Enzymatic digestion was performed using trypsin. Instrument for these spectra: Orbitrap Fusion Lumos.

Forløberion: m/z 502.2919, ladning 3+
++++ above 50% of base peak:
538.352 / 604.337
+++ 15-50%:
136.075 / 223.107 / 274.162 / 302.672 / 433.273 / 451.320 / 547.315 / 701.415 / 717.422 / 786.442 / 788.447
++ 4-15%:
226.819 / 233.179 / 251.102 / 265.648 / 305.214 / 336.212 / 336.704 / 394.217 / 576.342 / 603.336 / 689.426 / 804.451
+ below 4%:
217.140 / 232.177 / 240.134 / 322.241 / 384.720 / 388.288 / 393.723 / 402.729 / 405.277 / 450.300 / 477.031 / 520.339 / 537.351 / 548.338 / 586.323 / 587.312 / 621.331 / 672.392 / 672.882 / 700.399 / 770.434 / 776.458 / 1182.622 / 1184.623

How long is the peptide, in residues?
Number of residues: 8.

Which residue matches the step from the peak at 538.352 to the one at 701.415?
The gap equals 163.063 and corresponds to tyrosine (Y), which has a residue mass of 163.063.

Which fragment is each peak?
y1 +K[+304.2071] at 451.32, y2 +S at 538.35, y3 +Y at 701.42, y4 +S at 788.45, b1 +[+304.2071]-Q at 433.27, b2 +N at 547.32, b3 +G at 604.34, b4 +I at 717.42, b5 +S at 804.45, y2-H2O at 520.34, y4-H2O at 770.43, b3-H2O at 586.32, b3-NH3 at 587.31, b4-NH3 at 700.40, b5-H2O at 786.44, a1 at 405.28, a3 at 576.34, a4 at 689.43, a5 at 776.46, SY-CO internal at 223.11, SY internal at 251.10, Y immonium at 136.08, intact tag at 305.21

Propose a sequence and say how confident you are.
1. [+304.2071]-QNGISYSK[+304.2071]: 99%

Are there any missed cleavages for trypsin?
No missed cleavages.

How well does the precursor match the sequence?
The mass error is -0.2 ppm, as the calculated m/z is 502.2920.